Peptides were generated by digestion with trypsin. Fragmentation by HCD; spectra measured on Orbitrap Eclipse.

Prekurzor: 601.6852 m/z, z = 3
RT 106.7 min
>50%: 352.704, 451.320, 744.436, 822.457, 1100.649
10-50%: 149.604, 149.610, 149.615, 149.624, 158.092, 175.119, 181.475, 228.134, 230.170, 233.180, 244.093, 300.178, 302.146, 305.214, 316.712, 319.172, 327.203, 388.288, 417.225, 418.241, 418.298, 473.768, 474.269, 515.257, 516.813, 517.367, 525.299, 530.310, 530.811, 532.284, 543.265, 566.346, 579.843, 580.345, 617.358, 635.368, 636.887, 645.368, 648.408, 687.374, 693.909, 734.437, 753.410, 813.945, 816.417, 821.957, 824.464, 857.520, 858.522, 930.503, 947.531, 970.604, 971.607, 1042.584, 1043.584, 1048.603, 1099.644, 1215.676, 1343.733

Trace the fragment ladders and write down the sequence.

Precursor (3+) at m/z 601.6852: neutral mass 1802.034 Da.

The y series is read from the C-terminus and starts from water plus a proton (19.018):
y1 175.119: +156.101 = R
y3 319.172: +144.053 = possibly G + S (order not shown)
y4 418.241: +99.069 = V
y5 532.284: +114.043 = N
y6 645.368: +113.084 = L/I
y7 744.436: +99.068 = V
y8 857.520: +113.084 = L/I
y9 970.604: +113.084 = L/I
y10 1099.644: +129.040 = E
Step from the final y ion to the whole peptide (MH+): 703.40 = a stretch of undetermined residues

From these steps alone: <gap 703.40>ELLVLNV<gap 144.053>R. Any L could be I.

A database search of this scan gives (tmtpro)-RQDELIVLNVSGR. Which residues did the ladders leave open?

703.40 = (tmtpro)-RQD (calculated 703.394)
144.053 = SG (calculated 144.053)
Peptide mass: 1802.033 Da (calculated).

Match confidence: firm
Interpreted peaks: {"352.704": "b3++", "744.436": "y7", "645.368": "y6", "530.811": "b6++ 13C", "175.119": "y1", "1043.584": "b6-NH3 13C", "1042.584": "b6-NH3", "417.225": "b4++", "532.284": "y5", "530.310": "b6++", "158.092": "y1-NH3", "305.214": "whole tag", "579.843": "b7++", "816.417": "b4-NH3", "857.520": "y8", "687.374": "b3-NH3", "1099.644": "y10", "327.203": "internal VLN", "319.172": "y3", "302.146": "y3-NH3", "473.768": "b5++", "970.604": "y9", "515.257": "y5-NH3", "418.241": "y4"}